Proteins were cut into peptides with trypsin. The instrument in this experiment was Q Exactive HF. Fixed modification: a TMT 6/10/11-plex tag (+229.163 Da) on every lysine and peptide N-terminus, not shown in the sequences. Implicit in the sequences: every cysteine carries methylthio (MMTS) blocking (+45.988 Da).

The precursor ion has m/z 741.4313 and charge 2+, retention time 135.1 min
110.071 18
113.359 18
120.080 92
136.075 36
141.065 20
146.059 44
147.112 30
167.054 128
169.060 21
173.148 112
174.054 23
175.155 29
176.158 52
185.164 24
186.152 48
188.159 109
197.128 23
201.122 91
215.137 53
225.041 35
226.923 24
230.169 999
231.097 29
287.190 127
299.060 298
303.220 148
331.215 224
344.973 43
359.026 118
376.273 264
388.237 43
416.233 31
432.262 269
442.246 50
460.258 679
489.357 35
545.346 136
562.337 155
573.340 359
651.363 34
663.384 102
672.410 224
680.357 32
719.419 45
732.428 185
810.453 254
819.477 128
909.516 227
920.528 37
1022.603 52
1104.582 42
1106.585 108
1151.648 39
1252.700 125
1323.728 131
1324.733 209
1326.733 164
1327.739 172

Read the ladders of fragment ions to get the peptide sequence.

The neutral mass of the precursor (m/z 741.4313, 2+) is 1480.848 Da.

The y ions, taken from the C-terminus, build up from water plus a proton (19.018):
y1 376.273: +357.255 = K(+229.16)
y? 562.337: +186.064 = possibly W, or A + D, or E + G (order not shown)
y? 663.384: +101.047 = T
y? 810.453: +147.069 = F
y? 909.516: +99.063 = V
y? 1022.603: +113.087 = L/I
y? 1151.648: +129.045 = E
From: last y ion; to: whole peptide (MH+); difference: 330.21 = T with the terminal +229.16

b-ion series, N-terminus onward, starting at 1.007 (a proton):
b1 331.215: +330.208 = T with the terminal +229.16
b2 460.258: +129.043 = E
b3 573.340: +113.082 = L/I
b4 672.410: +99.070 = V
b5 819.477: +147.067 = F
b6 920.528: +101.051 = T
b8 1106.585: +186.057 = possibly A + D, or E + G (order not shown)
Final b -> MH+ less water: 357.26 = K(+229.16)

Partial sequence: TELVFT[gap 186.057]K. Read L as L or I.

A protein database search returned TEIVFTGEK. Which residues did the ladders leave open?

GE accounts for the 186.057 gap (calc. 186.064).
Its calculated mass is 1480.854 Da, and the precursor gives 1480.848.

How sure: very high
Fragment ions:
230.169	intact tag
460.258	b2
573.340	b3
432.262	a2
376.273	y1
810.453	y5
909.516	y6
672.410	b4
331.215	b1
732.428	p-H2O^2
562.337	y3
303.220	a1
545.346	a3
819.477	b5
1106.585	b8
663.384	y4
120.080	F immonium
1022.603	y7
442.246	b2-H2O
1151.648	y8
920.528	b6